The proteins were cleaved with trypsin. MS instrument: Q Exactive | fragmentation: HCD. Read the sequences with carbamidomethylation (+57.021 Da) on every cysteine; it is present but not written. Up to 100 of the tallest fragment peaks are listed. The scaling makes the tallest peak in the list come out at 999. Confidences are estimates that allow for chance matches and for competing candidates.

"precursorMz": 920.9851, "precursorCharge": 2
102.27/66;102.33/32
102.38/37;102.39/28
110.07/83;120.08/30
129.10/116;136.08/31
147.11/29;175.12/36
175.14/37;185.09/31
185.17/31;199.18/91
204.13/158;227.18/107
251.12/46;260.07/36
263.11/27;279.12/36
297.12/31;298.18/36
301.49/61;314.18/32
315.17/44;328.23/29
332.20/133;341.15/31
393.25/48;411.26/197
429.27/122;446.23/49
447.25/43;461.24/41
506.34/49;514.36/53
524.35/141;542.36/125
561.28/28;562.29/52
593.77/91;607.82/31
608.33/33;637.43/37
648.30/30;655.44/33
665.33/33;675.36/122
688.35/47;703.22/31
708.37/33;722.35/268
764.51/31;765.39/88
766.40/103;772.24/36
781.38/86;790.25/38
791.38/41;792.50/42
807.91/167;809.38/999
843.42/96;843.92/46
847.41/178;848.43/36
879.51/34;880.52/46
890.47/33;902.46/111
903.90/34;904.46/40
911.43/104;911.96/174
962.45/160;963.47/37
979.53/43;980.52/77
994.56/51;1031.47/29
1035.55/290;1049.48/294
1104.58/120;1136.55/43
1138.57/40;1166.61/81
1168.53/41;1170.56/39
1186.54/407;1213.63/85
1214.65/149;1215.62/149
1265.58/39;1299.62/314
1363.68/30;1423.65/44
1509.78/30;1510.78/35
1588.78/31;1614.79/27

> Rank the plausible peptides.
LLTTILHSDGDLTEQGK, probability 99%

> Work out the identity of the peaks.
y11+ (1186.54), y12+ (1299.62), y10+ (1049.48), b4-H2O+ (411.26), y8+ (847.41), y15++ (807.91), y9+ (962.45), y2+ (204.13), b5-H2O+ (524.35), y3+ (332.20), b5+ (542.36), y6+ (675.36), b4+ (429.27), y1-H2O+ (129.10), b2+ (227.18), a2+ (199.18), y11++ (593.77), H immonium (110.07), b11+ (1166.61), a5+ (514.36), y5+ (562.29), b9+ (994.56), y3-NH3+ (315.17), b7+ (792.50), y4+ (461.24), y11-H2O+ (1168.53), b6-H2O+ (637.43), b14+ 13C (1510.78), b6+ (655.44), y3-H2O+ (314.18), b14+ (1509.78), y1+ (147.11), b3+ (328.23), y10-H2O+ (1031.47), y15+ (1614.79)
Probably co-isolated: FMADCPHTIGVEFGTR (2+, m/z 919.42): y1+ (175.12), b2+ (279.12), y6+ (708.37), y7+ (765.39), y9+ (979.53), y11+ (1213.63)